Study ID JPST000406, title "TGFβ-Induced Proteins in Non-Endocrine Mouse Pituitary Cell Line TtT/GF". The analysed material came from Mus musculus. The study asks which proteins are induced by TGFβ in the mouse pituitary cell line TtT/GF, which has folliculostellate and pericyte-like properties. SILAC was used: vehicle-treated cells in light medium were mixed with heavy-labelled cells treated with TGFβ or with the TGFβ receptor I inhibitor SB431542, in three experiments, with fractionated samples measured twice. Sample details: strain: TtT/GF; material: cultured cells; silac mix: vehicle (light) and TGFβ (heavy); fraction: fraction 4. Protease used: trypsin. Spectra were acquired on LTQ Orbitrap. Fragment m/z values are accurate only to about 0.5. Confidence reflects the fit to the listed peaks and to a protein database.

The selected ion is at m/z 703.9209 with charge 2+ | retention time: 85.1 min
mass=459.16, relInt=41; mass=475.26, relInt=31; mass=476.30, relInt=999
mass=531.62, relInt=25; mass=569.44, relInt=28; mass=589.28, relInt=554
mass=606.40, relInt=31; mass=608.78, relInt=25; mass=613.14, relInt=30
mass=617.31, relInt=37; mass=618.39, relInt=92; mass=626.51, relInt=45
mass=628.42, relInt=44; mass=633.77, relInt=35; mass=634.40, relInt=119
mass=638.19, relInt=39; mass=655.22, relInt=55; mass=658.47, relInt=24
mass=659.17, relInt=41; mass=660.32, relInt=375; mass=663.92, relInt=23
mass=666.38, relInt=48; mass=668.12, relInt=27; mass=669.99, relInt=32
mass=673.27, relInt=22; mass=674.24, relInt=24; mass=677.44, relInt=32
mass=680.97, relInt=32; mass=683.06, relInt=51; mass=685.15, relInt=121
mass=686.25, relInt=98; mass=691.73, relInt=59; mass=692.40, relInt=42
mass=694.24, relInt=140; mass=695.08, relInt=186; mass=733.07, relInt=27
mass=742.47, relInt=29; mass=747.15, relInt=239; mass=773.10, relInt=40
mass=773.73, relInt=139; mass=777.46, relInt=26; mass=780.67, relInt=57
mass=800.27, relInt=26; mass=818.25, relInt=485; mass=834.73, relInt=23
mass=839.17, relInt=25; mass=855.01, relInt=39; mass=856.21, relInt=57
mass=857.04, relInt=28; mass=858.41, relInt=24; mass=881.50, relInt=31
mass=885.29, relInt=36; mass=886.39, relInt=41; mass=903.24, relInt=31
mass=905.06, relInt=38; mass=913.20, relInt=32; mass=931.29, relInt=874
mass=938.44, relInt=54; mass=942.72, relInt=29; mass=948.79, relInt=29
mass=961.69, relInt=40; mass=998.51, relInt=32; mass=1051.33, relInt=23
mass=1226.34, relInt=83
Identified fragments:
459.16  y4-17
476.30  y4
589.28  y5
634.40  b5
660.32  y6
695.08  precursor-18(2+)
747.15  b6
800.27  b7-18
818.25  b7
886.39  y8
931.29  b8
998.51  y9-17
1226.34  b11
First choice: VYEELLAIPVVR[Label:13C(6)] (prob. 0.99)
Elemental formula: C60[13C]6H109N15O18; Calculated monoisotopic mass: 1405.8276 Da; Precursor error: -0.3 ppm; Matched intensity: 65%; Bonds covered: 6 of 11; Source protein: Bifunctional glutamate/proline--tRNA ligase (Eprs1, Q8CGC7); Position in protein: 1196-1207; Neutral mass: 1405.827 Da; Order not shown by the fragments: V1-E4, P9-V11